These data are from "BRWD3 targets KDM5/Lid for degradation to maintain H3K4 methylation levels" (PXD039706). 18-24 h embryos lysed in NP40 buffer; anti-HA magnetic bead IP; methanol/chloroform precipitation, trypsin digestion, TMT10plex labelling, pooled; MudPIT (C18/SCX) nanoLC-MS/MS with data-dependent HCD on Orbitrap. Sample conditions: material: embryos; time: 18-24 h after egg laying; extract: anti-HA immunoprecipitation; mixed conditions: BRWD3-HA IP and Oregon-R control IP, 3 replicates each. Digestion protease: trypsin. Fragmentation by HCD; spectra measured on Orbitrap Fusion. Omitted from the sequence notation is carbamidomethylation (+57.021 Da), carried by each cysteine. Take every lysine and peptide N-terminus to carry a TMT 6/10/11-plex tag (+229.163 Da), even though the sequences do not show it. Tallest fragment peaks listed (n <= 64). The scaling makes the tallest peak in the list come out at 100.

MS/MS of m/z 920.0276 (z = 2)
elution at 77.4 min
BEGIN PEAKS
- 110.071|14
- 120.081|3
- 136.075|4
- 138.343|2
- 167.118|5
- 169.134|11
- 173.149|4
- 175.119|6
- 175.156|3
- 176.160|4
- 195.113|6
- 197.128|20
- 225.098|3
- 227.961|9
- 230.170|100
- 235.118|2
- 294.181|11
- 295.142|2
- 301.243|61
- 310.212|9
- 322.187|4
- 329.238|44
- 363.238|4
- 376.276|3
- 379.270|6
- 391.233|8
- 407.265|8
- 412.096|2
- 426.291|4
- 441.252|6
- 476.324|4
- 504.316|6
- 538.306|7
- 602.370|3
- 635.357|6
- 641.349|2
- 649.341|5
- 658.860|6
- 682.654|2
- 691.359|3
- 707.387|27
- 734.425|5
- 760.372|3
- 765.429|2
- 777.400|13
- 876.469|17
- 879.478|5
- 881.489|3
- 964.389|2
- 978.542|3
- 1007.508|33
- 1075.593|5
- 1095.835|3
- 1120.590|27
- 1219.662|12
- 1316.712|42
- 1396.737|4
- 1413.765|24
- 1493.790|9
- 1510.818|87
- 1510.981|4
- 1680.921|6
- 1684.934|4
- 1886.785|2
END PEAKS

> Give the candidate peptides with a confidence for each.
- VPPPVIMVQNVNFR (confidence 99%)

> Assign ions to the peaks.
120.081: imm(F), 167.118: int PP-CO, 169.134: int PV-CO, 175.119: y1, 195.113: int PP, 197.128: int PV, 230.170: cleaved tag, 294.181: int PPV, 301.243: a1, 310.212: int PVI, 322.187: y2, 329.238: b1, 391.233: int PPPV, 407.265: int PPVI, 426.291: b2, 441.252: int PVIM, 504.316: int PPPVI, 538.306: int PPVIM, 635.357: int PPPVIM, 649.341: y5, 658.860: y11 2+, 707.387: y12 2+, 760.372: y6-NH3, 777.400: y6, 876.469: y7, 1007.508: y8, 1120.590: y9, 1219.662: y10, 1316.712: y11, 1396.737: y12-NH3, 1413.765: y12, 1493.790: y13-NH3, 1510.818: y13

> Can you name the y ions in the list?
y1, y2, y5, y6, y7, y8, y9, y10, y11, y12 and y13.

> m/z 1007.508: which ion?
Ion: y8. m/z: 1007.508. Corresponds to the last 8 residues (MVQNVNFR), charge 1+.

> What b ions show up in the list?
b1 and b2.